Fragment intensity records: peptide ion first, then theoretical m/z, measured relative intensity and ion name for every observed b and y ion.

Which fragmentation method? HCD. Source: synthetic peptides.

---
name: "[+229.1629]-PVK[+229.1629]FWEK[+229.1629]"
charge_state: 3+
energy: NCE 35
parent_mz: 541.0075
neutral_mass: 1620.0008
data:
  376.276: 9999  # y1
  392.278: 5898  # b3++
  426.291: 2500  # b2
  465.812: 4399  # b4++
  505.318: 5297  # y2
  558.852: 3100  # b5++
  598.366: 6699  # y5++
  623.373: 3999  # b6++
  647.900: 1999  # y6++
  691.398: 6298  # y3
  783.549: 700  # b3
  838.466: 6298  # y4
  1116.697: 500  # b5

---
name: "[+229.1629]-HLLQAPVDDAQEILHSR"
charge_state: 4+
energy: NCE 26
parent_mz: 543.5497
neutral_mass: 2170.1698
data:
  175.119: 100  # y1
  240.660: 500  # b2++
  256.651: 100  # y4++
  262.151: 500  # y2
  297.202: 1000  # b3++
  313.193: 300  # y5++
  361.232: 7402  # b4++
  367.229: 1000  # b1
  377.714: 100  # y6++
  396.750: 3601  # b5++
  399.210: 1000  # y3
  441.743: 200  # y7++
  445.276: 200  # b6++
  460.569: 4899  # y12+++
  477.262: 300  # y8++
  480.313: 2300  # b2
  484.248: 600  # y13+++
  494.811: 200  # b7++
  512.294: 1300  # y4
  526.934: 100  # y14+++
  534.775: 400  # y9++
  552.324: 200  # b8++
  592.289: 1400  # y10++
  593.397: 2600  # b3
  609.838: 900  # b9++
  625.378: 700  # y5
  641.823: 1100  # y11++
  645.356: 400  # b10++
  690.349: 9999  # y12++
  709.385: 300  # b11++
  721.456: 1000  # b4
  725.868: 2800  # y13++
  754.421: 700  # y6
  773.907: 400  # b12++
  789.897: 700  # y14++
  792.493: 1800  # b5
  882.479: 300  # y7
  953.516: 200  # y8
  1068.543: 200  # y9
  1183.570: 300  # y10

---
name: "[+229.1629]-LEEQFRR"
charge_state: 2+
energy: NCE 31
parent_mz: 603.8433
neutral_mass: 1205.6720
data:
  175.119: 9999  # y1
  331.220: 200  # y2
  343.254: 500  # b1
  472.297: 1100  # b2
  516.787: 1800  # b6++
  601.339: 1000  # b3
  606.347: 600  # y4
  729.398: 700  # b4
  735.390: 500  # y5
  864.432: 400  # y6
  876.466: 600  # b5
  1032.568: 7597  # b6